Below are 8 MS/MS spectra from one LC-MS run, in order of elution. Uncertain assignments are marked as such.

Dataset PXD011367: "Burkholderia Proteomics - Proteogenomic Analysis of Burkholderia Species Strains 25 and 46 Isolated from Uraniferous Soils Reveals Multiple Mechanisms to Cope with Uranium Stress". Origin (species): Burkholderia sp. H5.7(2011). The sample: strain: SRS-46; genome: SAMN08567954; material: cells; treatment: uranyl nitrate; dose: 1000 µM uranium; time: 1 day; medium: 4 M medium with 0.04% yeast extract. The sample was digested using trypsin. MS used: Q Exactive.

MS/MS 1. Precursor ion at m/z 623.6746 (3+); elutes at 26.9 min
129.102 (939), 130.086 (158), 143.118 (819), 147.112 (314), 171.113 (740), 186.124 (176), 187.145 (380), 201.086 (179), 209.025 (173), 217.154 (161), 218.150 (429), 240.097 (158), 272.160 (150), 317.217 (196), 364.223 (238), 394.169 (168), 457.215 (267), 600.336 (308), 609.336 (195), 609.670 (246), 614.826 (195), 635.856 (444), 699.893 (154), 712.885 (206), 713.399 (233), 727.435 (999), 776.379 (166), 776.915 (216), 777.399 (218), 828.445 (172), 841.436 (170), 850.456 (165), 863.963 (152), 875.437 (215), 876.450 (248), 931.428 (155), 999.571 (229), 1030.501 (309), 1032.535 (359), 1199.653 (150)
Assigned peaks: none
Hits: unknown

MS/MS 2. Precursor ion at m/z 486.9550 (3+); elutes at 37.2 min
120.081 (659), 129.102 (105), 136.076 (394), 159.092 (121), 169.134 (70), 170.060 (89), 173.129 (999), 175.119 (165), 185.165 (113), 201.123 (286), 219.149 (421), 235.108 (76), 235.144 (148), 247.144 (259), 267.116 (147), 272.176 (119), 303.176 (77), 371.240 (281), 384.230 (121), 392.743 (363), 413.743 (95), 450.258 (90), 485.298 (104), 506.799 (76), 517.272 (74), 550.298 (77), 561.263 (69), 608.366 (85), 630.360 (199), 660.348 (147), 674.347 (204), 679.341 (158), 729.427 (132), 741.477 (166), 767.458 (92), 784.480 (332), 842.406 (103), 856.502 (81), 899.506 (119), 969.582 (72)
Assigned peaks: 175.12: y1 +R | 784.48: y6 | 392.74: y6^2 | 899.51: y7 +D | 450.26: y7^2 | 506.80: y8^2 +I | 201.12: b2 +SL | 767.46: y6-17 | 384.23: y6-17^2 | 173.13: a2 | 219.15: FV-28 internal | 247.14: FV internal | 120.08: immonium F
Hits:
1. SLFVIDPNK(+43.01)KVR (unlikely, 20%)
2. SLFVIDPNKK(+43.01)VR (unlikely, 20%)
3. another sequence or form (possible, 60%)
The fragments leave the site open.

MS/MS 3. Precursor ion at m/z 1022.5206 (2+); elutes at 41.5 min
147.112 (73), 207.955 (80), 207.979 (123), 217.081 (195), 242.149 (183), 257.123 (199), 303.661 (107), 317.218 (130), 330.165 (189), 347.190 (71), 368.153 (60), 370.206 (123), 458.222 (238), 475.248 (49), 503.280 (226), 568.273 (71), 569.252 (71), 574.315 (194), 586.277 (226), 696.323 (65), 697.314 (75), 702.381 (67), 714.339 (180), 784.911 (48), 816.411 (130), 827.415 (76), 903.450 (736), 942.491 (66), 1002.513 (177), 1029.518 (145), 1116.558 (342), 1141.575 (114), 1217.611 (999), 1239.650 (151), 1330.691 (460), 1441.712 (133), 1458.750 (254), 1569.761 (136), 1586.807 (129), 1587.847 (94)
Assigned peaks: 147.11: y1 +K | 317.22: y3 +AV | 503.28: y5 +GE | 574.32: y6 +A | 702.38: y7 +Q | 816.41: y8 +N | 903.45: y9 +S | 1002.51: y10 +V | 1116.56: y11 +N | 1217.61: y12 +T | 1330.69: y13 +I | 1458.75: y14 +Q | 1586.81: y15 +Q | 458.22: b4 | 586.28: b5 +Q | 714.34: b6 +Q | 827.42: b7 +I | 1141.58: b10 +TNV | 1441.71: y14-17 | 784.91: y15-18^2 | 568.27: b5-18 | 569.25: b5-17 | 696.32: b6-18 | 697.31: b6-17 | 242.15: QI internal | 257.12: QQ internal | 370.21: QQI internal
Hits:
1. SALE(+57.02)QQITNVSNQAGEAVK (possible, 60%)
2. (+57.02)-SALEQQITNVSNQAGEAVK (unlikely, 5%)
3. another sequence or form (unlikely, 35%)
The fragments leave the site open.

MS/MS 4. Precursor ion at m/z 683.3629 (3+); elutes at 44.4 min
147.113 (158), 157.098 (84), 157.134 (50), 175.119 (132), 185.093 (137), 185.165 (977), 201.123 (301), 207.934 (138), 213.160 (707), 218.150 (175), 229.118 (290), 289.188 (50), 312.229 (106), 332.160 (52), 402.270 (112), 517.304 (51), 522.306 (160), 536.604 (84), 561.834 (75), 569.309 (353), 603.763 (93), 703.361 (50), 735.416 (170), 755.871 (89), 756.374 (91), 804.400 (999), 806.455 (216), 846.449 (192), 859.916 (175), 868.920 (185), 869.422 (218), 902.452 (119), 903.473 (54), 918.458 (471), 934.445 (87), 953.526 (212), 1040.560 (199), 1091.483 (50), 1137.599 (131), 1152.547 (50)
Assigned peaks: 147.11: y1 +K | 218.15: y2 +A | 289.19: y3 +A | 402.27: y4 +L | 517.30: y5 +D | 703.36: y7 +AD | 902.45: y9 +AQ | 1152.55: y11 +LD(+21.98) | 755.87: y15^2 | 804.40: y16^2 +P | 868.92: y17^2 +E | 918.46: y18^2 +V | 213.16: b2 +VI | 312.23: b3 +V | 201.12: y2-17 | 859.92: y17-18^2 | 185.17: a2 | 157.10: PS-28 internal | 185.09: PS internal | 229.12: VE internal | 756.37: y15^2 M+1 | 869.42: y17^2 M+1
Hits:
1. VIVEPSTGLLDAQADDLAAK plus a sodium ion in place of a proton (+21.982 Da), site not determined (probable, 90%)

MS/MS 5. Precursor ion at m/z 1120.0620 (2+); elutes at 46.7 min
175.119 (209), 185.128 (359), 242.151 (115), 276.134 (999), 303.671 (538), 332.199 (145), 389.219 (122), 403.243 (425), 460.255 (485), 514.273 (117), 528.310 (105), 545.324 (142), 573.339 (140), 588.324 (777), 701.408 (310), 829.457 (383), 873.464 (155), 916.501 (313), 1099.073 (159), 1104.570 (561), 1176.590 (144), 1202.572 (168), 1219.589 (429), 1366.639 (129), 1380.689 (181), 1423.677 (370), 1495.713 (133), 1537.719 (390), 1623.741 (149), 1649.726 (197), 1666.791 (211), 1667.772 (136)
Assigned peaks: 175.12: y1 +R | 403.24: y3 +GK(+43.01) | 588.32: y5 +GQ | 701.41: y6 +L | 829.46: y8 +GA | 916.50: y9 +S | 1104.57: y11 +ST | 1219.59: y12 +D | 1423.68: y14 +GF | 1537.72: y15 +N | 1666.79: y16 +E | 185.13: b2 +AI | 332.20: b3 +F | 460.26: b4 +Q | 573.34: b5 +L | 514.27: y4-17 | 1202.57: y12-17 | 1649.73: y16-17 | 242.15: QL internal | 276.13: FQ internal | 389.22: IFQ internal
Hits:
1. AIFQLENGFDSTSGALGQGK(+43.01)R (probable, 90%)
Modified residues: carbamylation on K20
Molecular formula: C96H151N29O33
Intensity explained: 79%
Bond coverage: 14 of 20

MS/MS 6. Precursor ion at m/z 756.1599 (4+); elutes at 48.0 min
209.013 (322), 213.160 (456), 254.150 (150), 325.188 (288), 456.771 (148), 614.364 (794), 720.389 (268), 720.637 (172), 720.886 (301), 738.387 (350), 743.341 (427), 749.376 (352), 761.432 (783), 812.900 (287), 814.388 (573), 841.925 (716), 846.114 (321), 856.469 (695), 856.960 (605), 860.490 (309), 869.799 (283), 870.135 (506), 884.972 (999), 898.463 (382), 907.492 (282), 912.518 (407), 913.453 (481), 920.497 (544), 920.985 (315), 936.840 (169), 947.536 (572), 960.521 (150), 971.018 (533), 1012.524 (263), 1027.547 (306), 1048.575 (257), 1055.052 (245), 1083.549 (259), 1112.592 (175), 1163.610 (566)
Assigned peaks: 743.34: y6 | 814.39: y7 +A | 913.45: y8 +V | 1012.52: y9 +V | 1083.55: y10 +A | 749.38: y14^2 | 841.93: y16^2 +GK | 898.46: y17^2 +I | 1055.05: y20^2 +AEL | 846.11: y24^3 | 869.80: y25^3 +A | 907.49: y26^3 +L | 720.39: y28^4 +AS | 912.52: b10 | 1112.59: b12 +AE | 920.50: b28^3 | 960.52: b20-18^2 | 720.64: y28^4 M+1 | 720.89: y28^4 M+2 | 870.14: y25^3 M+1
Hits:
1. AAASLAADKLAELIGKEGEVAVVAHDQTSR as its M+1 isotope (probable, 90%)
Modified residues: none
Molecular formula: C129H218N38O45
Intensity explained: 44%
Bond coverage: 15 of 29

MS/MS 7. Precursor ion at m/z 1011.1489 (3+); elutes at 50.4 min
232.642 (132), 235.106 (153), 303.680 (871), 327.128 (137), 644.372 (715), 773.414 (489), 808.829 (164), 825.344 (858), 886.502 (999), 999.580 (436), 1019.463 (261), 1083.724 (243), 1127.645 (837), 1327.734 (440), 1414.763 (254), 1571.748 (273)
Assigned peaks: 644.37: y6 | 773.41: y7 +E | 886.50: y8 +L | 999.58: y9 +I | 1127.65: y10 +Q | 1327.73: y12 +SI | 1414.76: y13 +S | 825.34: b7 | 808.83: b15^2 | 327.13: b3-18
Hits:
1. SEQHNTQPDNSSYGASSIQILEGLEAVR as its M+1 isotope (likely, 75%)
2. SEQHNTQPDN(+0.98)SSYGASSIQILEGLEAVR (unlikely, 15%)
Either deamidation, or the instrument picked a heavier isotope.

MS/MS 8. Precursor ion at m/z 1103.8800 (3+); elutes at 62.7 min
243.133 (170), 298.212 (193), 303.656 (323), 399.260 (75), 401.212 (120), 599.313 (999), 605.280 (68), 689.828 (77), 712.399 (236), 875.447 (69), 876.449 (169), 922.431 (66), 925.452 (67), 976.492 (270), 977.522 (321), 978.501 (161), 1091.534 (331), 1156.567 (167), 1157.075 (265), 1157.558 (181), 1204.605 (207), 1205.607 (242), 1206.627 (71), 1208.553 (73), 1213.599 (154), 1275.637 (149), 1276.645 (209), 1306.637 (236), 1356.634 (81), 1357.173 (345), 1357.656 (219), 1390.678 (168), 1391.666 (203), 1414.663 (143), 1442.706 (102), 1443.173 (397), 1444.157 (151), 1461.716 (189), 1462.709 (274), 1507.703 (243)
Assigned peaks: 401.21: y3 +PER | 712.40: y6 +IPT | 875.45: y7 +Y | 976.49: y8 +T | 1091.53: y9 +D | 1204.61: y10 +L | 1275.64: y11 +A | 1390.68: y12 +D | 1461.72: y13 +A | 298.21: b3 +LAL | 599.31: b6 +EGD | 1306.64: b13 | 1205.61: y10 M+1 | 1276.65: y11 M+1 | 1462.71: y13 M+1
Hits:
1. LALEGDTGELGEVAIMNLADALDTYIPTPER + a sodium ion in place of a proton (+21.982 Da) (site open) (possible, 40%)
2. another sequence or form (possible, 60%)